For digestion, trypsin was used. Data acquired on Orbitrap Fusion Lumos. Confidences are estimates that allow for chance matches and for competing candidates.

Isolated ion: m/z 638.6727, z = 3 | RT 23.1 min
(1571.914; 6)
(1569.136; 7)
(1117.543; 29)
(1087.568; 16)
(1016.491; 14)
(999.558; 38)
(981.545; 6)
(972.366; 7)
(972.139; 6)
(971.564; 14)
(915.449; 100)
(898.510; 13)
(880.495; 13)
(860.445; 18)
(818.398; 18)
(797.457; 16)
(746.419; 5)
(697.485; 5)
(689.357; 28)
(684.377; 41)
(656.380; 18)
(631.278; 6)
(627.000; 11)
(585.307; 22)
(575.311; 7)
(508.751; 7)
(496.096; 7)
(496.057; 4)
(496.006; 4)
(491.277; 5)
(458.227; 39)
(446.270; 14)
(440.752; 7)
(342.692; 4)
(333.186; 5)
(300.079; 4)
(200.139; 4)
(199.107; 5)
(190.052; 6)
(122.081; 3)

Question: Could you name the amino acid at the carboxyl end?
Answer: Arginine [R].

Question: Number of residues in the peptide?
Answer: Number of residues: 17.

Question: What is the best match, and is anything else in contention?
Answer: SNRVQVLTTPENELSAR
Certainty: 99%
Alternative assignments: n/a

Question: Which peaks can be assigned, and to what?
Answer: 199.107 [int TP] | 333.186 [y3] | 342.692 [b6++] | 440.752 [b8-H2O++] | 446.270 [y4] | 458.227 [y8++] | 491.277 [b9-H2O++] | 508.751 [y9++] | 575.311 [y5] | 585.307 [b5] | 656.380 [a6] | 684.377 [b6] | 689.357 [y6] | 797.457 [b7] | 818.398 [y7] | 880.495 [b8-H2O] | 898.510 [b8] | 915.449 [y8] | 971.564 [a9] | 981.545 [b9-H2O] | 999.558 [b9] | 1016.491 [y9] | 1117.543 [y10]

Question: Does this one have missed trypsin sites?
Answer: After R3; 1 in total.

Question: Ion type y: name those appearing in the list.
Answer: y3, y4, y5, y6, y7, y8, y9 and y10.

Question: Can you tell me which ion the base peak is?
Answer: The annotation at m/z 915.449 is y8, which stands for the last 8 residues (PENELSAR), charge 1+.